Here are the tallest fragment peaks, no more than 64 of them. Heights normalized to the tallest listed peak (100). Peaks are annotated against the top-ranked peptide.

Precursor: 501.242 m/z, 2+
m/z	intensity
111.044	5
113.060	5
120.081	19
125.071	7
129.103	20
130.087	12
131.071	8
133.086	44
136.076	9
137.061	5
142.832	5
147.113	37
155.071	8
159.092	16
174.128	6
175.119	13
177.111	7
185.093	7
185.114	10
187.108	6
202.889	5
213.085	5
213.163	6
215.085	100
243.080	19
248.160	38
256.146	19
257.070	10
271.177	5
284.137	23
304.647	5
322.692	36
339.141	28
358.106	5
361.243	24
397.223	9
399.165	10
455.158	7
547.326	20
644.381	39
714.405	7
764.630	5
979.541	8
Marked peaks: 147.113 [y1], 248.160 [y2], 361.243 [y3], 547.326 [y4], 644.381 [y5], 322.692 [y5(2+)], 243.080 [b2], 358.106 [b3], 455.158 [b4], 129.103 [y1-H2O], 130.087 [y1-NH3], 215.085 [a2], 185.093 [internal DP-CO], 213.085 [internal DP], 256.146 [internal PW-CO], 284.137 [internal PW], 397.223 [internal PWL], 399.165 [internal DPW], 159.092 [immonium W]
Proposed peptides:
1. C(pyrocam)VDPWLTK (confidence 0.75)
Measured neutral mass: 1000.469 Da

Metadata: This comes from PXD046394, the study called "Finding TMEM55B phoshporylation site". The biological material was derived from Homo sapiens. Sample details: strain: U2OS; material: cells; genotype: TMEM55B wild type-GFP expression (adenovirus); extract: GFP pull-down, gel band, chymotrypsin digest. Precursors were fragmented using HCD; instrument: Orbitrap Fusion Lumos.